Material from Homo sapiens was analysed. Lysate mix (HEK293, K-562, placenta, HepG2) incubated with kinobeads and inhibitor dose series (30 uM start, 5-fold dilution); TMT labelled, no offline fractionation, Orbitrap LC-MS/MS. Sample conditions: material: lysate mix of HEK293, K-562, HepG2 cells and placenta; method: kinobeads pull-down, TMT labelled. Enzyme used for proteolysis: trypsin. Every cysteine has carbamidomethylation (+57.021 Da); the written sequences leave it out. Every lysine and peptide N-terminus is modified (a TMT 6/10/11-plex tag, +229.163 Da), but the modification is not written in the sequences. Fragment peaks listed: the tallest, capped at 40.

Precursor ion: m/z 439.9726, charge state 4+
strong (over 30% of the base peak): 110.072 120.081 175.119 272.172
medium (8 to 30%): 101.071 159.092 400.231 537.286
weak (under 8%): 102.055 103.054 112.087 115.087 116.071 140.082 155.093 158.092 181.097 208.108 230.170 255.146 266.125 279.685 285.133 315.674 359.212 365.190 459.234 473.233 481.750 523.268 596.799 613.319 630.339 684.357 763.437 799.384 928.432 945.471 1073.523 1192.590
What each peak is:
ion	m/z
imm(Q)	101.07
imm(E)	102.06
imm(H)	110.07
imm(R-NH3)	112.09
imm(F)	120.08
y1-NH3	158.09
imm(W)	159.09
y1	175.12
whole tag	230.17
y2-NH3	255.15
int. HQ	266.13
y2	272.17
int. FH	285.13
b3++	315.67
b1	359.21
y3	400.23
b5++	473.23
y4	537.29
b3-NH3	613.32
b3	630.34
y5	684.36
b4-NH3	799.38
b5-NH3	928.43
b5	945.47
b6	1073.52
Peptide matches:
1. ERDWEQFHQPR: high
Modifications: only the fixed ones
Theoretical neutral mass: 1755.8644 Da
Intensity explained: 86%
Bonds covered: 8 of 10
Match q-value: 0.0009
Protein match: dCTP pyrophosphatase 1 (DCTPP1, Q9H773)
Residues: 44-54
Organism: Homo sapiens
Specificity: one end was not made by the enzyme